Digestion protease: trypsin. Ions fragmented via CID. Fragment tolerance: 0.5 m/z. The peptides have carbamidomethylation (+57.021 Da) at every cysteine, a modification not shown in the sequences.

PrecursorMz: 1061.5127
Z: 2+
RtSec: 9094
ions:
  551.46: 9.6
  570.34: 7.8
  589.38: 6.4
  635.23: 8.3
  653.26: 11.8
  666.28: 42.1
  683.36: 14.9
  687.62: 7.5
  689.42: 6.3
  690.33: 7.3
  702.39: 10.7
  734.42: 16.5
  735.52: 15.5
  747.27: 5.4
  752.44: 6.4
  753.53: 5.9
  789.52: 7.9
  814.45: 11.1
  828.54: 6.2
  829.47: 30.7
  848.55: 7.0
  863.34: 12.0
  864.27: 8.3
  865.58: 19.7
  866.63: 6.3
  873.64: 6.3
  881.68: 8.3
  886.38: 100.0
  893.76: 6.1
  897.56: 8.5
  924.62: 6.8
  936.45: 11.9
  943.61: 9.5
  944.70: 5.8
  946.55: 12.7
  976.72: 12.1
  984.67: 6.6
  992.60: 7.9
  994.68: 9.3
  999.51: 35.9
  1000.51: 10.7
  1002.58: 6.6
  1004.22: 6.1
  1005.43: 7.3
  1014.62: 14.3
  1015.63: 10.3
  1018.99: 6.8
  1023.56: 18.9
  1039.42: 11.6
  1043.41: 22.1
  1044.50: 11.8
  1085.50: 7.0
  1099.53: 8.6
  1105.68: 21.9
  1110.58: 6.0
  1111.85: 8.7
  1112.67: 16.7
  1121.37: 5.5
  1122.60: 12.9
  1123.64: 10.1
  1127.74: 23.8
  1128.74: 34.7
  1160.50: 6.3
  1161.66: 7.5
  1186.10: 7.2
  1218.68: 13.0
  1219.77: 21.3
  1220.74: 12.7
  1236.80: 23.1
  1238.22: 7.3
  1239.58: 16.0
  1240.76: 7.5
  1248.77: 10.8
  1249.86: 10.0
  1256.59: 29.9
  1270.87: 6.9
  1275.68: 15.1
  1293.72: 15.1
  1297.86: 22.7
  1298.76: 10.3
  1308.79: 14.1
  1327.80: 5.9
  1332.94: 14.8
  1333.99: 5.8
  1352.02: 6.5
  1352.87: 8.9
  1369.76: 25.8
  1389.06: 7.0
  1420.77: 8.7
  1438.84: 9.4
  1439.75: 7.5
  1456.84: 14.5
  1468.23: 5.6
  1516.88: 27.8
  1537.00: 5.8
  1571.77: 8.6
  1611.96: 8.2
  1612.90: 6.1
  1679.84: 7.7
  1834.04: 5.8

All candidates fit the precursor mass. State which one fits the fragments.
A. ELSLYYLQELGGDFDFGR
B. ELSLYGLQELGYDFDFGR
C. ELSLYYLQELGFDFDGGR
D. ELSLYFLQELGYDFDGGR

Best fit: D

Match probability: 99%
Annotated peaks:
m/z 886.38: y8
m/z 666.28: y6
m/z 999.51: y9
m/z 1128.74: y10
m/z 829.47: y7
m/z 1256.59: y11
m/z 1516.88: y13
m/z 1369.76: y12
m/z 1236.80: b10
m/z 1105.68: b9-H2O
m/z 1219.77: b10-NH3
m/z 1239.58: y11-NH3
m/z 1275.68: b11-H2O
m/z 1293.72: b11
m/z 1456.84: b12
m/z 1218.68: b10-H2O
m/z 1220.74: b10-NH3 iso1
m/z 976.72: b8-H2O
m/z 1000.51: y9 iso1
m/z 551.46: y5
m/z 1438.84: b12-H2O
m/z 994.68: b8
m/z 1571.77: b13
m/z 1679.84: y14
m/z 1240.76: y11-NH3 iso1
m/z 848.55: b7-H2O
m/z 1110.58: y10-H2O
m/z 1834.04: b15